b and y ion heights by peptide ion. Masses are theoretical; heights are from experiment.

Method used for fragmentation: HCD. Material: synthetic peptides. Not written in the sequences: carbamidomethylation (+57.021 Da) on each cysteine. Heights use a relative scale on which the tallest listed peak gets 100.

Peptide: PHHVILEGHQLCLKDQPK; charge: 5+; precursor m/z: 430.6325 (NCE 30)
(147.113;37) <y1>
(186.593;16) <b3^2>
(235.119;100) <b2>
(236.127;23) <b4^2>
(244.166;52) <y2>
(292.669;13) <b5^2>
(349.211;10) <b6^2>
(372.178;96) <b3>
(372.224;11) <y3>
(383.537;9) <b10^3>
(421.232;8) <b11^3>
(422.892;20) <y10^3>
(441.899;22) <y11^3>
(444.734;11) <y7^2>
(471.246;44) <b4>
(484.914;12) <y12^3>
(487.251;35) <y4>
(501.276;16) <y8^2>
(510.772;7) <b9^2>
(522.608;45) <y13^3>
(560.303;8) <y14^3>
(574.802;13) <b10^2>
(584.330;19) <b5>
(593.310;17) <b15^3>
(615.346;27) <y5>
(631.344;15) <b11^2>
(633.835;9) <y10^2>
(662.346;43) <y11^2>
(726.867;27) <y12^2>
(728.430;9) <y6>
(783.409;17) <y13^2>
(888.461;17) <y7>
(889.462;9) <b15^2>
(1129.603;8) <y9>

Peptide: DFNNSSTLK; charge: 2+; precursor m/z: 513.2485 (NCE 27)
(147.113;9) <y1>
(260.197;6) <y2>
(263.103;24) <b2>
(361.245;5) <y3>
(377.146;4) <b3>
(382.201;3) <y7^2>
(448.277;9) <y4>
(455.735;4) <y8^2>
(491.188;2) <b4>
(535.309;20) <y5>
(578.221;2) <b5>
(649.352;30) <y6>
(763.394;100) <y7>
(910.463;1) <y8>

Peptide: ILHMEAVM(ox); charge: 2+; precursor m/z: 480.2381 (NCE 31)
(166.053;100) <y1>
(227.175;1) <b2>
(265.122;9) <y2>
(336.159;1) <y3>
(364.234;20) <b3>
(495.275;7) <b4>
(624.317;15) <b5>
(695.354;44) <b6>
(733.301;2) <y6>
(794.423;13) <b7>
(846.385;1) <y7>

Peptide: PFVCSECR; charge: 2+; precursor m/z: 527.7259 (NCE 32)
(175.119;5) <y1>
(245.128;55) <b2>
(335.150;13) <y2>
(344.197;10) <b3>
(356.131;2) <y5^2>
(405.665;2) <y6^2>
(464.192;3) <y3>
(479.199;1) <y7^2>
(504.228;2) <b4>
(551.224;19) <y4>
(711.255;72) <y5>
(720.302;1) <b6>
(810.323;100) <y6>
(957.392;60) <y7>

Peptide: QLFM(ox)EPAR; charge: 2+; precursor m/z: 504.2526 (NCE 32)
(175.119;19) <y1>
(242.150;12) <b2>
(246.156;5) <y2>
(310.147;7) <y5^2>
(343.209;100) <y3>
(383.681;26) <y6^2>
(389.218;4) <b3>
(440.223;2) <y7^2>
(472.251;67) <y4>
(619.287;62) <y5>
(766.355;81) <y6>
(879.439;8) <y7>

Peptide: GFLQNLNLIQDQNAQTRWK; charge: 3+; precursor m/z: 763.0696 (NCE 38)
(147.113;10) <y1>
(205.097;74) <b2>
(318.181;20) <b3>
(333.192;16) <y2>
(359.703;2) <y5^2>
(489.293;20) <y3>
(516.273;8) <y8^2>
(560.283;3) <b5>
(573.786;4) <y9^2>
(590.341;36) <y4>
(637.815;13) <y10^2>
(673.367;4) <b6>
(694.357;17) <y11^2>
(718.399;30) <y5>
(750.900;12) <y12^2>
(787.410;2) <b7>
(789.437;38) <y6>
(807.921;10) <y13^2>
(864.463;6) <y14^2>
(900.494;2) <b8>
(903.480;52) <y7>
(921.484;10) <y15^2>
(1031.538;68) <y8>
(1146.565;70) <y9>
(1274.624;100) <y10>
(1387.708;44) <y11>
(1500.792;15) <y12>
(1614.835;13) <y13>

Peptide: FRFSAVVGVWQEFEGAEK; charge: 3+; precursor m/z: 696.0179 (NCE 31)
(147.113;15) <y1>
(276.155;12) <y2>
(347.193;4) <y3>
(404.214;34) <y4>
(432.740;10) <b8^2>
(482.274;5) <b9^2>
(533.257;15) <y5>
(562.256;18) <y9^2>
(575.314;18) <b10^2>
(609.314;14) <b5>
(680.325;37) <y6>
(708.383;51) <b6>
(807.451;36) <b7>
(809.368;62) <y7>
(864.473;98) <b8>
(937.426;52) <y8>
(963.541;100) <b9>
(1123.505;55) <y9>
(1149.620;12) <b10>
(1279.595;13) <y11>